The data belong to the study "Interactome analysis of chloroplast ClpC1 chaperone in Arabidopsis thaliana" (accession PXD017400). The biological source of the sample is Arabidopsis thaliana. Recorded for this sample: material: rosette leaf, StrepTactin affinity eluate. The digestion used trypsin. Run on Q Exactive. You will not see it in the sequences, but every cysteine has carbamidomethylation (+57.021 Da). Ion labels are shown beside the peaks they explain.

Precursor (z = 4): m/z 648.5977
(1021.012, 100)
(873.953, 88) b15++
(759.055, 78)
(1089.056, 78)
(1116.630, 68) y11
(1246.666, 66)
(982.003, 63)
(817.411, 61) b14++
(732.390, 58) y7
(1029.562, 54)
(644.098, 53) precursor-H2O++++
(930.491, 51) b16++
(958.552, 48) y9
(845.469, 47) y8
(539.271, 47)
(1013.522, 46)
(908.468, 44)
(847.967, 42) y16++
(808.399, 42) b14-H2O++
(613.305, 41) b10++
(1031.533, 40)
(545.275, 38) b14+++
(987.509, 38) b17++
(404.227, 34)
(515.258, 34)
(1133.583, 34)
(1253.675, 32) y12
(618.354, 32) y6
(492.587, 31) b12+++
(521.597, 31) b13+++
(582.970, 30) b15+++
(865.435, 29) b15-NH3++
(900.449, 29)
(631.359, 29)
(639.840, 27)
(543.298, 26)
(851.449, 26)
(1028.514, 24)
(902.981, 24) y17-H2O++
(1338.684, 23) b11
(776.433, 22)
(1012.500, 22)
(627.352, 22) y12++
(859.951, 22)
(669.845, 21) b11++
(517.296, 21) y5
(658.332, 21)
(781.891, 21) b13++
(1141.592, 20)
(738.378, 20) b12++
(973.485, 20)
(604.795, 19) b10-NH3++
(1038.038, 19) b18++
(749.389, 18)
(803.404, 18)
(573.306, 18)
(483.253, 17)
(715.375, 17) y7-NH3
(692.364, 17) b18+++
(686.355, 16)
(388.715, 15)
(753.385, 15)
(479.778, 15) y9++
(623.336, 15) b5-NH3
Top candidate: HLKFNEQAEQIHSAIINTIAEGK - 0.90
PTMs: none | Formula: C114H183N33O36 | Intensity explained: 50% | Bonds covered: 10 of 22 | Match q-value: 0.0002 | Precursor neutral mass: 2590.362 Da